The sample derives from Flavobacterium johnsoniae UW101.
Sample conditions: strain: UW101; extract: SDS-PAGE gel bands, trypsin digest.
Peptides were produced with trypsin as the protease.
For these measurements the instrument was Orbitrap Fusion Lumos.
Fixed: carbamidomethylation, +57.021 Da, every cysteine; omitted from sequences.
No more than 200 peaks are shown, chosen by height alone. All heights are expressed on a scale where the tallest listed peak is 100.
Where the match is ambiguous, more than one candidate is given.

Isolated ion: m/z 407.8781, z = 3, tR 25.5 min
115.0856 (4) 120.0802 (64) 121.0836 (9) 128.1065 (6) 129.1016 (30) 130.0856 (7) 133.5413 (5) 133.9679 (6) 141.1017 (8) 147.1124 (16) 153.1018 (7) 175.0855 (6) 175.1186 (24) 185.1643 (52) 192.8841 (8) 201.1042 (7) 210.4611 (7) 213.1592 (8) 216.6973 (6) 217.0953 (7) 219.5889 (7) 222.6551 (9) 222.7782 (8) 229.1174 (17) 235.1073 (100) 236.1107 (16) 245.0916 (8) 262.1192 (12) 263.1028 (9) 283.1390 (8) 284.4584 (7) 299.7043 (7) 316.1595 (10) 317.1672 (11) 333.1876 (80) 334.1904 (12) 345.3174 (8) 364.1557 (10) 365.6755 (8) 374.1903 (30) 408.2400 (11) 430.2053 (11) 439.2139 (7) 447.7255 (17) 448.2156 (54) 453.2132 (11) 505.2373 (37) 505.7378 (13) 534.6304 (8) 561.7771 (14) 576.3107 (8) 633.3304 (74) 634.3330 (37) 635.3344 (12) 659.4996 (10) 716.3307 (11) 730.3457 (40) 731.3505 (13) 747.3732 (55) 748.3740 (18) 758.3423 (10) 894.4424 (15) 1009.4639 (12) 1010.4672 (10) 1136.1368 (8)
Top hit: VLDFNGKDTGR
P(correct): 99%
Modified residues: none | Chemical formula: C52H84N16O18 | Cleavages seen: 9 of 10 | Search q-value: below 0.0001 | Source protein: Large ribosomal subunit protein uL4 (rplD, A5FMY0) | Position in protein: 5-15 | Protein's organism: Flavobacterium johnsoniae
Fragment matches:
- 120.0802: imm F
- 121.0836: imm F 13C
- 175.1186: y1
- 185.1643: a2
- 213.1592: b2
- 229.1174: internal-LD
- 235.1073: internal-DF-CO
- 236.1107: internal-DF-CO 13C
- 262.1192: internal-FN
- 263.1028: internal-DF
- 316.1595: y3-NH3
- 317.1672: y6 2+
- 333.1876: y3
- 334.1904: y3 13C
- 365.6755: y7-NH3 2+
- 374.1903: y7 2+
- 430.2053: y4-H2O
- 439.2139: y8-NH3 2+
- 447.7255: y8 2+
- 448.2156: y4
- 505.2373: y9 2+
- 505.7378: y9 2+ 13C
- 561.7771: y10 2+
- 576.3107: y5
- 633.3304: y6
- 634.3330: y6 13C
- 635.3344: y6 13C2
- 730.3457: y7-NH3
- 731.3505: y7-NH3 13C
- 747.3732: y7
- 748.3740: y7 13C
- 894.4424: y8
- 1009.4639: y9
- 1010.4672: y9 13C